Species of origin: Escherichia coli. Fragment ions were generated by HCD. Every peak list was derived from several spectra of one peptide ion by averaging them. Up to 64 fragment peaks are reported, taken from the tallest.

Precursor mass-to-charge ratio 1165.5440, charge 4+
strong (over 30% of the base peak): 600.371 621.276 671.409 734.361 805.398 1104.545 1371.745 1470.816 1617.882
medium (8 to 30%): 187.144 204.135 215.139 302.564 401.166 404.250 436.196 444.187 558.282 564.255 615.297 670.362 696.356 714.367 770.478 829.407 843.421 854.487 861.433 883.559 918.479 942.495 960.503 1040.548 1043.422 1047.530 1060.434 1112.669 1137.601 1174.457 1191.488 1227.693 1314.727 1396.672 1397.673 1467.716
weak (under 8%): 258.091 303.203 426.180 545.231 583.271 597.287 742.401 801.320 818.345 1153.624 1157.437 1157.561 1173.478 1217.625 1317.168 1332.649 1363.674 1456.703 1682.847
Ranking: {"SNQNTC[Carbamidomethyl]INQMPC[Carbamidomethyl]VSLGEPVERGDVLADGPSTDLGELALGQNM[Oxidation]R": "90%"}
Mods: carbamidomethylation on C6, carbamidomethylation on C12 and oxidation on M42
Bond coverage: 16 of 42
Order taken from the database: S1-N4, C6-I7, N8-M10, P11-L15, G16-E17, P18-T31, N41-R43
Peak assignments: y3 = 436.196 | y4 = 564.255 | y5 = 621.276 | y6 = 734.361 | y7 = 805.398 | y8 = 918.479 | y9 = 1047.530 | y10 = 1104.545 | y11 = 1217.625 | y12 = 1332.649 | y26++ = 1363.674 | y28++ = 1456.703 | b4 = 444.187 | b5 = 545.231 | b7 = 818.345 | b10 = 1191.488 | y6-CH4SO = 670.362 | y8-CH4SO = 854.487 | y10-CH4SO = 1040.548 | y11-CH4SO = 1153.624 | b7-NH3 = 801.320 | b9-NH3 = 1043.422 | b10-H2O = 1173.478 | b10-NH3 = 1174.457 | int(PSTD) = 401.166